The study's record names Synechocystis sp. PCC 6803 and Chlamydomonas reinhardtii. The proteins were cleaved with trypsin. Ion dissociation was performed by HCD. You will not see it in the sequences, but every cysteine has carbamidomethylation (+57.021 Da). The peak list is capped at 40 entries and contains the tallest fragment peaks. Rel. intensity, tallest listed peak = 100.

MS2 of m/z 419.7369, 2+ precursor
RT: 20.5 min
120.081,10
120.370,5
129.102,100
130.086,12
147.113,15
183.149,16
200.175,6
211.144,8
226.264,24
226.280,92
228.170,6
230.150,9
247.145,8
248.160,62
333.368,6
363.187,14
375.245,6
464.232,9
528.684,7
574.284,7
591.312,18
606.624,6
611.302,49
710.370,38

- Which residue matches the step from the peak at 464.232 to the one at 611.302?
  For a gap of 147.070, the match is phenylalanine (F), with residue mass 147.068.

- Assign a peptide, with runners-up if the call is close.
  KVFTDTK [99%]

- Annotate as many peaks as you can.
  120.081 Imm-F; 129.102 y_1-H2O; 130.086 y_1-NH3; 147.113 y_1; 200.175 a_2; 211.144 b_2-NH3; 228.170 b_2; 230.150 y_2-H2O; 247.145 int. VF; 248.160 y_2; 363.187 y_3; 464.232 y_4; 574.284 b_5-NH3; 591.312 b_5; 611.302 y_5; 710.370 y_6

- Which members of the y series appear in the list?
  y1, y2, y3, y4, y5 and y6.

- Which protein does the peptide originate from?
  3-oxoacyl-[acyl-carrier-protein] synthase (CHLRE_11g467723v5, A0A2K3D7U3, Chlamydomonas reinhardtii), residues 361 to 367.

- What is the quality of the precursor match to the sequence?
  That is an error of -0.4 ppm, since the calculated m/z is 419.7371.

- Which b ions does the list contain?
  b2 and b5.